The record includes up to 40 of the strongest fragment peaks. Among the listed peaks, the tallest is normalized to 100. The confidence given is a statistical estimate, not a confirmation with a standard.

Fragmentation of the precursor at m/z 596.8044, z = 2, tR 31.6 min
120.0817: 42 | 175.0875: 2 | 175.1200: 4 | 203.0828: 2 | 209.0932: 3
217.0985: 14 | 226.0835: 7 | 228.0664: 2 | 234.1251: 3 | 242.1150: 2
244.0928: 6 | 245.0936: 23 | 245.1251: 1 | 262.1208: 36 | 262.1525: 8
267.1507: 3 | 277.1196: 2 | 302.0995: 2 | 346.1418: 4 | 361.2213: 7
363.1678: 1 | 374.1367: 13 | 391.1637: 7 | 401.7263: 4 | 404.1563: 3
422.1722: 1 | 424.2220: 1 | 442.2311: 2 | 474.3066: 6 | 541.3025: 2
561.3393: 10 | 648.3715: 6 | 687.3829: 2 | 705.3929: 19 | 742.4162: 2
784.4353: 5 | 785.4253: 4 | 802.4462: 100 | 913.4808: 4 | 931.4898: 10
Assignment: FNEPGSSLVSR
How sure: high
Molecular formula: C51H81N15O18
Precursor error: +4.9 ppm
Matched intensity: 89%
Bond coverage: 9 of 10
Precursor neutral mass: 1191.594 Da
Stretches of unproven order: F1-N2
Annotation: 175.1200 y1; 262.1525 y2; 361.2213 y3; 474.3066 y4; 561.3393 y5; 648.3715 y6; 705.3929 y7; 802.4462 y8; 401.7263 y8 2+; 931.4898 y9; 262.1208 b2; 391.1637 b3; 245.1251 y2-NH3; 687.3829 y7-H2O; 784.4353 y8-H2O; 785.4253 y8-NH3; 913.4808 y9-H2O; 245.0936 b2-NH3; 374.1367 b3-NH3; 234.1251 a2; 363.1678 a3; 226.0835 int(NE-H2O); 242.1150 int(PGS); 244.0928 int(NE); 442.2311 int(PGSSL); 541.3025 int(PGSSLV); 120.0817 imm. F

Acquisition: This sample is of Homo sapiens origin. Ion dissociation was performed by HCD.